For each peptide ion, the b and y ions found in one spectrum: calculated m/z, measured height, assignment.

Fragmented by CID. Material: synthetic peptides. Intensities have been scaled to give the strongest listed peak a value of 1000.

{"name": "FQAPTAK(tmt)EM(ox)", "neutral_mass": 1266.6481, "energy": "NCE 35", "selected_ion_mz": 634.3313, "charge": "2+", "peaks": [[276.134,280,"b2"],[295.096,60,"y2"],[347.171,300,"b3"],[362.199,20,"y4 2+"],[412.723,30,"y5 2+"],[444.224,30,"b4"],[461.249,780,"y6 2+"],[487.287,170,"b7 2+"],[496.768,1000,"y7 2+"],[545.272,40,"b5"],[551.808,440,"b8 2+"],[560.797,130,"y8 2+"],[616.309,570,"b6"],[652.354,130,"y3"],[723.391,60,"y4"],[824.439,50,"y5"],[921.491,930,"y6"],[973.567,150,"b7"],[992.528,490,"y7"],[1102.609,60,"b8"]]}

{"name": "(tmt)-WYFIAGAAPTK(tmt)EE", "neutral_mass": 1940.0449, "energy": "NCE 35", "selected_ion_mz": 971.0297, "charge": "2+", "peaks": [[416.250,460,"b1"],[487.771,40,"y7 2+"],[551.801,140,"y9 2+"],[579.313,650,"b2"],[634.361,60,"y3"],[681.877,10,"y11 2+"],[726.381,1000,"b3"],[735.409,40,"y4"],[763.409,20,"y12 2+"],[832.461,870,"y5"],[839.465,550,"b4"],[897.503,520,"b12 2+"],[903.498,470,"y6"],[910.502,520,"b5"],[974.536,10,"y7"],[1031.557,530,"y8"],[1038.561,350,"b7"],[1102.594,510,"y9"],[1109.598,370,"b8"],[1215.678,590,"y10"],[1307.699,20,"b10"],[1362.747,520,"y11"],[1525.810,350,"y12"]]}

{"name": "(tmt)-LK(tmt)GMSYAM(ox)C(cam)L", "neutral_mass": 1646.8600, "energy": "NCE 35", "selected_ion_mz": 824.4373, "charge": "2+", "peaks": [[292.133,172,"y2"],[343.254,86,"b1"],[439.168,103,"y3"],[488.307,103,"b5 2+"],[510.205,52,"y4"],[569.838,155,"b6 2+"],[605.357,1000,"b7 2+"],[673.268,69,"y5"],[678.875,948,"b8 2+"],[700.512,241,"b2"],[757.534,103,"b3"],[758.890,224,"b9 2+"],[760.300,293,"y6"],[888.574,172,"b4"],[891.341,34,"y7"],[948.362,52,"y8"],[975.606,138,"b5"],[1138.669,155,"b6"],[1209.707,241,"b7"],[1305.620,17,"y9"],[1356.742,86,"b8"]]}

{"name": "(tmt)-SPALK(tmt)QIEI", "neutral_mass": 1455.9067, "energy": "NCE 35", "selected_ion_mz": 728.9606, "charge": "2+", "peaks": [[317.202,170,"b1"],[430.276,40,"y5 2+"],[478.321,120,"b5 2+"],[485.292,70,"b3"],[486.818,20,"y6 2+"],[522.337,10,"y7 2+"],[542.350,800,"b6 2+"],[570.863,100,"y8 2+"],[598.376,570,"b4"],[663.413,1000,"b8 2+"],[859.545,90,"y5"],[955.634,40,"b5"],[972.629,50,"y6"],[1043.666,20,"y7"],[1083.693,10,"b6"],[1140.719,400,"y8"]]}

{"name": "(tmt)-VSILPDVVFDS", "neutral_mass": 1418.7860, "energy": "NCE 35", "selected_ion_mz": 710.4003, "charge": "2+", "peaks": [[368.145,214,"y3"],[416.271,12,"b2"],[467.214,238,"y4"],[529.355,250,"b3"],[566.282,12,"y5"],[642.439,893,"b4"],[681.309,107,"y6"],[778.362,583,"y7"],[854.518,83,"b6"],[891.446,262,"y8"],[953.587,750,"b7"],[1052.655,1000,"b8"],[1091.562,36,"y10"],[1199.724,71,"b9"]]}

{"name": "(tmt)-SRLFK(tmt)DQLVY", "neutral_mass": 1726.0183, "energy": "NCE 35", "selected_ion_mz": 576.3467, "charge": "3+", "peaks": [[182.081,20,"y1"],[237.155,20,"b2 2+"],[281.150,61,"y2"],[473.303,286,"b2"],[522.292,429,"y4"],[545.860,61,"b5 2+"],[603.374,1000,"b6 2+"],[667.403,143,"b7 2+"],[705.919,20,"y9 2+"],[723.945,286,"b8 2+"],[773.479,184,"b9 2+"],[994.577,20,"y6"]]}

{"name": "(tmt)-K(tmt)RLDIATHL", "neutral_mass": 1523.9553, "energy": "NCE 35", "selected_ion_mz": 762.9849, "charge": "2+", "peaks": [[269.161,30,"y2"],[370.208,40,"y3"],[441.246,50,"y4"],[486.324,300,"b4 2+"],[542.866,70,"b5 2+"],[554.330,210,"y5"],[578.384,90,"b6 2+"],[587.428,50,"b1"],[628.908,150,"b7 2+"],[669.357,30,"y6"],[697.438,1000,"b8 2+"],[743.529,40,"b2"],[782.441,10,"y7"],[856.613,20,"b3"],[938.542,20,"y8"],[971.640,430,"b4"],[1084.724,60,"b5"],[1155.761,40,"b6"],[1256.809,50,"b7"]]}

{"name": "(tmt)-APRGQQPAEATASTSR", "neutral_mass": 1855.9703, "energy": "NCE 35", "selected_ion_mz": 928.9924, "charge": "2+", "peaks": [[301.207,304,"b1"],[518.298,304,"b8 2+"],[521.268,120,"y5"],[554.361,261,"b3"],[582.820,207,"b9 2+"],[611.383,98,"b4"],[618.338,228,"b10 2+"],[622.315,217,"y6"],[668.862,435,"b11 2+"],[693.353,826,"y7"],[704.381,304,"b12 2+"],[730.366,98,"y14 2+"],[739.441,467,"b5"],[747.897,87,"b13 2+"],[778.892,359,"y15 2+"],[798.421,272,"b14 2+"],[822.395,261,"y8"],[841.937,880,"b15 2+"],[867.500,337,"b6"],[893.432,685,"y9"],[990.485,620,"y10"],[1035.590,120,"b8"],[1118.544,33,"y11"],[1164.632,1000,"b9"],[1235.669,76,"b10"],[1246.602,54,"y12"],[1303.624,467,"y13"],[1407.754,130,"b12"],[1494.786,43,"b13"],[1682.866,141,"b15"]]}

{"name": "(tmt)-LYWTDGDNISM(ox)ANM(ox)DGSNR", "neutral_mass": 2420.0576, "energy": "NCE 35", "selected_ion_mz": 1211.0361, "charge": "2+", "peaks": [[343.254,20,"b1"],[376.194,20,"y3"],[433.215,330,"y4"],[506.318,110,"b2"],[548.242,20,"y5"],[692.397,80,"b3"],[695.278,20,"y6"],[793.445,60,"b4"],[809.321,40,"y7"],[880.358,30,"y8"],[908.472,1000,"b5"],[958.381,10,"y17 2+"],[965.493,30,"b6"],[1027.393,20,"y9"],[1039.913,20,"y18 2+"],[1080.520,530,"b7"],[1114.425,120,"y10"],[1194.563,40,"b8"],[1227.509,10,"y11"],[1307.647,150,"b9"],[1341.552,210,"y12"],[1394.679,40,"b10"],[1456.579,10,"y13"],[1513.601,350,"y14"],[1541.714,30,"b11"],[1612.751,30,"b12"],[1628.628,20,"y15"],[1726.794,20,"b13"],[1729.675,20,"y16"],[1915.755,30,"y17"],[1988.857,110,"b15"]]}

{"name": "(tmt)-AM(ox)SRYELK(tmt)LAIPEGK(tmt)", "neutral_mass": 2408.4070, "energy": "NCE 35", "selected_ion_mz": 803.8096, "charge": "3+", "peaks": [[433.297,150,"y2"],[657.431,50,"y8 2+"],[659.393,850,"y4"],[713.974,100,"y9 2+"],[727.416,100,"b8 2+"],[772.477,200,"y5"],[783.958,250,"b9 2+"],[819.476,500,"b10 2+"],[843.514,450,"y6"],[876.018,1000,"b11 2+"],[956.598,100,"y7"],[989.066,100,"b13 2+"],[1096.566,100,"b7"]]}

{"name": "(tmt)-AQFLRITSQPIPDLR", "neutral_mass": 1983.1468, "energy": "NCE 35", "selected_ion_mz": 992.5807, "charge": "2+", "peaks": [[288.203,170,"y2"],[429.266,20,"b2"],[500.283,20,"y4"],[576.334,20,"b3"],[637.875,50,"b9 2+"],[686.401,60,"b10 2+"],[689.418,20,"b4"],[710.420,50,"y6"],[742.943,90,"b11 2+"],[778.451,10,"y13 2+"],[842.481,10,"y14 2+"],[845.519,40,"b5"],[848.983,140,"b13 2+"],[905.525,60,"b14 2+"],[925.510,30,"y8"],[958.604,20,"b6"],[1026.558,30,"y9"],[1059.651,10,"b7"],[1139.642,40,"y10"],[1146.683,20,"b8"],[1274.742,70,"b9"],[1484.879,90,"b11"],[1696.958,1000,"b13"],[1810.042,40,"b14"]]}

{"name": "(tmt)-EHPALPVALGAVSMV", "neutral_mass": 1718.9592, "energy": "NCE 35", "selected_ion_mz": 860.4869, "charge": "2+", "peaks": [[359.213,20,"b1"],[487.287,80,"b7 2+"],[496.272,100,"b2"],[522.806,150,"b8 2+"],[579.348,120,"b9 2+"],[593.324,10,"b3"],[607.858,320,"b10 2+"],[643.377,1000,"b11 2+"],[664.362,60,"b4"],[676.370,30,"y7"],[692.911,500,"b12 2+"],[736.427,330,"b13 2+"],[747.407,20,"y8"],[777.446,430,"b5"],[801.947,70,"b14 2+"],[943.528,110,"y10"],[973.567,100,"b7"],[1044.604,90,"b8"],[1056.612,20,"y11"],[1157.688,100,"b9"],[1214.709,20,"b10"],[1224.702,40,"y13"],[1285.747,30,"b11"],[1384.815,10,"b12"]]}